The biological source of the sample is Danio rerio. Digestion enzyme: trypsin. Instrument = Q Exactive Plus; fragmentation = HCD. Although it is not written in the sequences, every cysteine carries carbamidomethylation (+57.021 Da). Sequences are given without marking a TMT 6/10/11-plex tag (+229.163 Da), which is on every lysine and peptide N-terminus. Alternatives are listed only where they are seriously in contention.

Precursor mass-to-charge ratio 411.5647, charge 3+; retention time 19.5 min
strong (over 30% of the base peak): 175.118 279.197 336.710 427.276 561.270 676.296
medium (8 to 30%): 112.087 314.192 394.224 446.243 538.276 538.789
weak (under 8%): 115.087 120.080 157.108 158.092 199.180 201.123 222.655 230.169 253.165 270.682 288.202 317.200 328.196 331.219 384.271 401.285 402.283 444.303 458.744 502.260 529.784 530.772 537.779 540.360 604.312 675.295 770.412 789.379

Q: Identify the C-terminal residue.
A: Residue: arginine (R).

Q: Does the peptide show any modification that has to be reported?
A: Negative.

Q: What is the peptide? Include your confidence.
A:
- SEDDILRR: 99%

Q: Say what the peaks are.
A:
112.087 → immonium R-NH3
157.108 → y1-H2O
158.092 → y1-NH3
175.118 → y1
222.655 → y3²⁺
230.169 → intact tag
270.682 → y4-NH3²⁺
279.197 → y4²⁺
314.192 → y2-NH3
317.200 → b1
328.196 → y5-NH3²⁺
331.219 → y2
336.710 → y5²⁺
394.224 → y6²⁺
427.276 → y3-NH3
444.303 → y3
446.243 → b2
458.744 → y7²⁺
529.784 → b7²⁺
540.360 → y4-NH3
561.270 → b3
676.296 → b4
770.412 → y6-NH3
789.379 → b5

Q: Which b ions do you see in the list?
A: b1, b2, b3, b4, b5 and b7.